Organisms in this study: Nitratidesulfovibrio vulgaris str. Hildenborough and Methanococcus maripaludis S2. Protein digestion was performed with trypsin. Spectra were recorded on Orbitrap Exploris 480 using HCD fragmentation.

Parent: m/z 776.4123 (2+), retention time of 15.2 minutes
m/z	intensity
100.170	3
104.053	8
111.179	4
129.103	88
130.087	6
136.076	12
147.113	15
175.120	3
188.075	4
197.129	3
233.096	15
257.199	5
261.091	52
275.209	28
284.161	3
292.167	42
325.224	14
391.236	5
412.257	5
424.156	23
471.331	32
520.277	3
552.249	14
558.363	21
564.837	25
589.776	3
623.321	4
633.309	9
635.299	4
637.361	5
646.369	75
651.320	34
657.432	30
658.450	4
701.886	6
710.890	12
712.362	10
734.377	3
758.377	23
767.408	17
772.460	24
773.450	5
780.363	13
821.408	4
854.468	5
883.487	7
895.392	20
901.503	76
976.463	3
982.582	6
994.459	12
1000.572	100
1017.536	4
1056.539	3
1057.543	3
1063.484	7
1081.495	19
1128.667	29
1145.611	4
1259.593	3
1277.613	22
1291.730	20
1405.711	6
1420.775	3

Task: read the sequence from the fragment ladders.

The precursor m/z of 776.4123 at charge 2+ translates to a neutral mass of 1550.810 Da.

y ladder, read from the C-terminal end, beginning with water plus a proton (19.018):
y1 147.113: +128.095 = K
y2 275.209: +128.096 = K
y4 471.331: +196.122 = a gap that could be P + V
y5 558.363: +87.032 = S
y6 657.432: +99.069 = V
y7 772.460: +115.028 = D
y8 901.503: +129.043 = E
y9 1000.572: +99.069 = V
y10 1128.667: +128.095 = K
y11 1291.730: +163.063 = Y
y12 1420.775: +129.045 = E
Last y -> MH+ (whole peptide): 131.04 = M

The b series is read from the N-terminus and starts from a proton (1.007):
b2 261.091: +260.084 = a gap that could be E + M
b3 424.156: +163.065 = Y
b4 552.249: +128.093 = K
b5 651.320: +99.071 = V
b6 780.363: +129.043 = E
b7 895.392: +115.029 = D
b8 994.459: +99.067 = V
b9 1081.495: +87.036 = S
b11 1277.613: +196.118 = a gap that could be P + V
b12 1405.711: +128.098 = K
Step from the final b ion to the whole peptide (MH+ - H2O): 128.10 = K

Reading, N- to C-terminus: MEYKVEDVS<196.118>KK (unresolved stretches are given as masses).

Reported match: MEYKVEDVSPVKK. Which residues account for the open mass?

Gap 196.118 -> PV (196.121)
Total: 1550.801 Da calculated, 1550.810 Da from the precursor.

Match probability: 99%
Marked peaks: 147.11 is y1 | 275.21 is y2 | 471.33 is y4 | 558.36 is y5 | 657.43 is y6 | 772.46 is y7 | 901.50 is y8 | 1000.57 is y9 | 1128.67 is y10 | 564.84 is y10^2 | 1291.73 is y11 | 646.37 is y11^2 | 1420.78 is y12 | 710.89 is y12^2 | 261.09 is b2 | 424.16 is b3 | 552.25 is b4 | 651.32 is b5 | 780.36 is b6 | 895.39 is b7 | 994.46 is b8 | 1081.50 is b9 | 589.78 is b10^2 | 1277.61 is b11 | 1405.71 is b12 | 129.10 is y1-18 | 130.09 is y1-17 | 257.20 is y2-18 | 883.49 is y8-18 | 637.36 is y11-18^2 | 701.89 is y12-18^2 | 633.31 is b5-18 | 1063.48 is b9-18 | 1259.59 is b11-18 | 233.10 is a2 | 623.32 is a5 | 767.41 is parent-18^2 | 197.13 is PV internal | 284.16 is VSP internal | 292.17 is YK internal | 325.22 is PVK internal | 391.24 is YKV internal | 412.26 is SPVK internal | 520.28 is EYKV internal | 104.05 is imm. M | 136.08 is imm. Y